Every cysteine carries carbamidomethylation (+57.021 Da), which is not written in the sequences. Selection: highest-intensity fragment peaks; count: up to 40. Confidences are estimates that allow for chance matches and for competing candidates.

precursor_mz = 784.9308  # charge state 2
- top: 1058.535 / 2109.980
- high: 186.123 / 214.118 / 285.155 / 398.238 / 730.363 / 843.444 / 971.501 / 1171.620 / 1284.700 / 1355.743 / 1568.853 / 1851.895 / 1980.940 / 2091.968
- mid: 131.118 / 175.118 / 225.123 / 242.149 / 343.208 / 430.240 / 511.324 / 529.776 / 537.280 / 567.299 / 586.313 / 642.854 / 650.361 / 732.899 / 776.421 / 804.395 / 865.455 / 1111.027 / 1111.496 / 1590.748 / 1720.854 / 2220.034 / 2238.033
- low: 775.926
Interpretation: NVALLSQLYHSPAR
Assignment confidence: 99%
Modified residues: none
Chemical formula: C70H113N21O20
Calculated monoisotopic mass: 1567.8471 Da
Precursor mass error: -0.0 ppm
Bond coverage: 11 of 13
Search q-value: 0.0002
Observed mass: 1567.847 Da
Peaks accounted for:
175.118  y1
186.123  a2
214.118  b2
242.149  int QL
285.155  b3
343.208  y3
398.238  b4
430.240  y4
511.324  b5
529.776  y9++
567.299  y5
586.313  y10++
642.854  y11++
730.363  y6
775.926  prec-H2O++
776.421  prec-NH3++
843.444  y7
971.501  y8
1058.535  y9
1171.620  y10
1284.700  y11
1355.743  y12
1568.853  prec

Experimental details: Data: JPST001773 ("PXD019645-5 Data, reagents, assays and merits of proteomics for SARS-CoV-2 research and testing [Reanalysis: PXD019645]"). The peptides come from proteins digested with trypsin. Data acquired on Orbitrap Fusion Lumos.